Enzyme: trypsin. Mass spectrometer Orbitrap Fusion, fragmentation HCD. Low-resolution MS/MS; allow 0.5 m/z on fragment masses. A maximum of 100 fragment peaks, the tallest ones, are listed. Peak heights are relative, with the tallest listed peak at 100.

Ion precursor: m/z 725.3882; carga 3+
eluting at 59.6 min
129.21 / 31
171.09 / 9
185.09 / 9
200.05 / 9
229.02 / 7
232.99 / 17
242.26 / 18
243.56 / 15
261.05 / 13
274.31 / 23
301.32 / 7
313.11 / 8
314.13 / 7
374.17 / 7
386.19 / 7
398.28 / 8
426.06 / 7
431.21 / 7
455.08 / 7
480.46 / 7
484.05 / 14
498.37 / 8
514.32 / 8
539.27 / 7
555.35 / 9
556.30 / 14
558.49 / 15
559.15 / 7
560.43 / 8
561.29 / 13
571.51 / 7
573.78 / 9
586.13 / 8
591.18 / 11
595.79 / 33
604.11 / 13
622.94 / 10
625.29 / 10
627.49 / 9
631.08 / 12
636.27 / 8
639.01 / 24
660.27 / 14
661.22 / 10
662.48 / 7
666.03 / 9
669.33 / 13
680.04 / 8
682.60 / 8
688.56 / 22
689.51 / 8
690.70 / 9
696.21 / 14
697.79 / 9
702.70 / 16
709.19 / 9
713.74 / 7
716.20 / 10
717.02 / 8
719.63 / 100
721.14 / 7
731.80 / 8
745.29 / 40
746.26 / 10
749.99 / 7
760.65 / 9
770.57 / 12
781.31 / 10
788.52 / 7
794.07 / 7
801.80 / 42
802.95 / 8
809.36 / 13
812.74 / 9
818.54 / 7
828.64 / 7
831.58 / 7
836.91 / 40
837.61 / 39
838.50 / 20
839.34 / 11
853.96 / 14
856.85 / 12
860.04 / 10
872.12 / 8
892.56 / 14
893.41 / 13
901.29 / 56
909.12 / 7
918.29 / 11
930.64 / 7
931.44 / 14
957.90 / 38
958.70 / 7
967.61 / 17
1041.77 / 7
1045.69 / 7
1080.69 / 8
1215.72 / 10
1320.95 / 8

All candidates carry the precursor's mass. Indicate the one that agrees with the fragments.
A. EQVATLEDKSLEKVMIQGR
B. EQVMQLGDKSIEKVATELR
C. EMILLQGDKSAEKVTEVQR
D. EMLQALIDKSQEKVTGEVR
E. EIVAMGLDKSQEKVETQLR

Answer: D

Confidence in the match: 99%
Peak identities: 232.99 a2, 261.05 b2, 274.31 y2, 374.17 b3, 386.19 y3-NH3, 514.32 y9-H2O++, 555.35 b5-H2O, 556.30 b5-NH3 or b10-H2O++, 561.29 y5, 631.08 y11++, 639.01 y17+++, 660.27 y6, 669.33 b6-NH3, 682.60 y18+++, 688.56 y12++, 719.63 precursor-H2O+++, 745.29 y13++, 788.52 y7, 801.80 y14++, 836.91 y15++, 901.29 y16++, 957.90 y17++, 1045.69 y9